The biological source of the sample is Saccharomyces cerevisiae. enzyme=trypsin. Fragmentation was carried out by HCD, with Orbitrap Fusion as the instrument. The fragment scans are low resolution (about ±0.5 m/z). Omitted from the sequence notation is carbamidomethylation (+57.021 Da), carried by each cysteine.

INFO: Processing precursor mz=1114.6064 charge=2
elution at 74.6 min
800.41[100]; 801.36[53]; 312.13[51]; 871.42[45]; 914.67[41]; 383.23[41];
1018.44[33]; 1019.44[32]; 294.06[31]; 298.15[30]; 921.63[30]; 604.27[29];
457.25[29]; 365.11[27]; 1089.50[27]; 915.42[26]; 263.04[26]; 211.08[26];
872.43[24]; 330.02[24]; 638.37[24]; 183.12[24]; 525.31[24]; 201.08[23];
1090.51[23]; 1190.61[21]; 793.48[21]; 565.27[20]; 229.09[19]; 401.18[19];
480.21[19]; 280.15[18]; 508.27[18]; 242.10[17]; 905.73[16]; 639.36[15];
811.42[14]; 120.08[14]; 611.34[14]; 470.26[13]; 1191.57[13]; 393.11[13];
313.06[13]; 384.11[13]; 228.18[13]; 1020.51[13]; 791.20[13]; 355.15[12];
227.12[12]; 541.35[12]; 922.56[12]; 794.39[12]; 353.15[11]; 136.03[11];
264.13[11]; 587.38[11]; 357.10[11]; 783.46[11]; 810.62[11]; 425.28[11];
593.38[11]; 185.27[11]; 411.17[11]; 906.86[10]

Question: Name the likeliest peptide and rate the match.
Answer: EVTAPLSLNITAFAPVFNTSK[+8.0142] (0.99)

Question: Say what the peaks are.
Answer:
y7: 800.41
y7 13C: 801.36
b3-H2O: 312.13
y8: 871.42
y17++: 914.67
b4-H2O: 383.23
y9: 1018.44
y5: 604.27
y4: 457.25
y10: 1089.50
b2-H2O: 211.08
y8 13C: 872.43
b3: 330.02
a2: 201.08
y10 13C: 1090.51
y11: 1190.61
b8-H2O: 793.48
b2: 229.09
b4: 401.18
b5-H2O: 480.21
y2: 242.10
b8: 811.42
F immonium: 120.08
b6: 611.34
a5: 470.26
y11 13C: 1191.57
b4-H2O 13C: 384.11
b8-H2O 13C: 794.39
b6-H2O: 593.38

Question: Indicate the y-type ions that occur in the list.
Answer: y2, y4, y5, y7, y8, y9, y10, y11 and y17.